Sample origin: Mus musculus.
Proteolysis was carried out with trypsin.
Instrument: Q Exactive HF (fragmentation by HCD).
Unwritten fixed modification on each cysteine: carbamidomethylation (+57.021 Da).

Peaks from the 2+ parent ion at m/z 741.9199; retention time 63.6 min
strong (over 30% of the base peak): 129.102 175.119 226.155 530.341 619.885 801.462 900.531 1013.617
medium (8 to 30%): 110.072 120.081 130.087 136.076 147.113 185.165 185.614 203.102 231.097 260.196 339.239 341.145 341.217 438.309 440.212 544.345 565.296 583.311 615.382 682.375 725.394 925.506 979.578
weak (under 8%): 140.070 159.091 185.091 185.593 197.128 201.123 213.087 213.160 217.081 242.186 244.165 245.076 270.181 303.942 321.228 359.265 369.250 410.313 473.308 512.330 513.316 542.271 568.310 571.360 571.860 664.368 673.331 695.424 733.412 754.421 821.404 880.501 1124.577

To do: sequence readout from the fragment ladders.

Precursor record: m/z 741.9199 | charge 2+ | neutral mass 1481.825 Da.

y ladder, read from the C-terminal end, beginning with water plus a proton (19.018):
y1 147.113: +128.095 = K
y2 260.196: +113.083 = L/I
y3 359.265: +99.069 = V
y4 473.308: +114.043 = N
y5 544.345: +71.037 = A
y6 615.382: +71.037 = A
y7 801.462: +186.080 = W
y8 900.531: +99.069 = V
y9 1013.617: +113.086 = L/I
How far from the last y ion to MH+? 469.22 = a stretch of undetermined residues

b series from the N-terminal end, starting value H+ (1.007):
b2 245.076: +244.069 = a gap consistent with D + E, or M(+15.99) + P
b(n) 583.311: +338.235 = a stretch of undetermined residues
b(n) 682.375: +99.064 = V
b(n) 1124.577: +442.202 = a stretch of undetermined residues
From the last b ion to the whole peptide (MH+, less water): 340.24 = a stretch of undetermined residues

Across the two ladders, b 245.076 to the complement of y 1013.617: 225.15 = a gap consistent with K + P

These singly charged ions give only part of the sequence: [244.069 Da][225.15 Da]LVWAANVLK. Read L as L or I.

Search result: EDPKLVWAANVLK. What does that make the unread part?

244.069 = ED (calculated 244.070)
225.15 = PK (calculated 225.148)
The peptide's calculated mass is 1481.824 Da.

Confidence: firm
Labelled peaks:
m/z 129.102: y1-H2O
m/z 130.087: y1-NH3
m/z 147.113: y1
m/z 159.091: Imm-W
m/z 217.081: a2
m/z 242.186: y2-H2O
m/z 245.076: b2
m/z 260.196: y2
m/z 339.239: int. PKL
m/z 359.265: y3
m/z 438.309: int. PKLV
m/z 473.308: y4
m/z 544.345: y5
m/z 565.296: b5-H2O
m/z 571.360: y10++
m/z 571.860: y10++ isotope
m/z 583.311: b5
m/z 615.382: y6
m/z 619.885: y11++
m/z 664.368: b6-H2O
m/z 682.375: b6
m/z 695.424: int. PKLVWA
m/z 733.412: parent-NH3++
m/z 801.462: y7
m/z 900.531: y8
m/z 1013.617: y9
m/z 1124.577: b10